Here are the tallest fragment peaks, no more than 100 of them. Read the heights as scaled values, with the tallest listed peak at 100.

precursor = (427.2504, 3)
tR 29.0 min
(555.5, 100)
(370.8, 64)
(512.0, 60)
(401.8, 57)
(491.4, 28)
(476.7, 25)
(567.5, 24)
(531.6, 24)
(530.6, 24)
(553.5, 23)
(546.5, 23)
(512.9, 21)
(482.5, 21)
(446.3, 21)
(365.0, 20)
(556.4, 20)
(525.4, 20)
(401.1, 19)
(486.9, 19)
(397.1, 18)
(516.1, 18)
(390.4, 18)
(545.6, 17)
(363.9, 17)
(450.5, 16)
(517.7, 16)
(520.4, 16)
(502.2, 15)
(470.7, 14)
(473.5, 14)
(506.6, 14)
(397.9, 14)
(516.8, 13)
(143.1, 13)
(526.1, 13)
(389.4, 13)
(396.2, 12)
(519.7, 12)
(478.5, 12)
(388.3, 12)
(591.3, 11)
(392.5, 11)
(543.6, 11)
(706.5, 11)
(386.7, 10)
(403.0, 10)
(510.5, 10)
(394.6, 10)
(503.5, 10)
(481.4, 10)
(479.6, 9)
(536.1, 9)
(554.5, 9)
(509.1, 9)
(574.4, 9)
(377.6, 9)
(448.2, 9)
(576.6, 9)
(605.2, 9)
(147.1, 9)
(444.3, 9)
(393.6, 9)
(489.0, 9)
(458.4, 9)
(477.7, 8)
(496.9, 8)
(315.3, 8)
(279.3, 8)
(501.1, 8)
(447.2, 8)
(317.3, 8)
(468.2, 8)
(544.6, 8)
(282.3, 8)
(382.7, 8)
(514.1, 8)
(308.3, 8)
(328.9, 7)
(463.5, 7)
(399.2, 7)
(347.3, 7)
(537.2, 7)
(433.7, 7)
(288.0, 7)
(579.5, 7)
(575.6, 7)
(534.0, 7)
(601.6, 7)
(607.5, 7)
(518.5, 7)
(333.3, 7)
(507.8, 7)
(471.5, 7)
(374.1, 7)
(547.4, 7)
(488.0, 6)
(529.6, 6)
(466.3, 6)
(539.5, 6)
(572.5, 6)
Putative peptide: AVH[Carbamidomethyl]ILDKEAVK
Est. probability: 70%
Lower-ranked matches: anything else [30%]
Fragment assignments:
a2: 143.1
y1: 147.1
y3: 317.3
b3-H2O: 347.3
y9^3+: 370.8
y7^2+: 401.8
y4: 446.3
y4 iso1: 447.2
y8^2+: 458.4
b8^2+: 482.5
y9^2+: 555.5
b10^2+: 567.5
y5: 574.4
b5: 591.3
b6: 706.5

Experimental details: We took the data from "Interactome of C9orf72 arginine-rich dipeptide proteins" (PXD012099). Species sampled: Drosophila melanogaster. The study identifies in vivo interaction partners of the toxic C9orf72 arginine-rich dipeptide repeat proteins (polyGR, polyPR) in adult Drosophila neurons. Tagged dipeptide proteins were expressed in adult neurons and purified by tandem affinity purification for LC-MS/MS, with polyGA as negative control and three independent replicates. Sample conditions: material: brain (adult neurons); genotype: elavGS-driven polyPR (90-100 repeats) with GSTAP tag; treatment: bait: polyPR; extract: tandem affinity purification (GSTAP). The peptides come from proteins digested with trypsin. Instrument used: LTQ Orbitrap Velos. Fragmentation used: CID. MS2 resolution: low (0.5 m/z tolerance).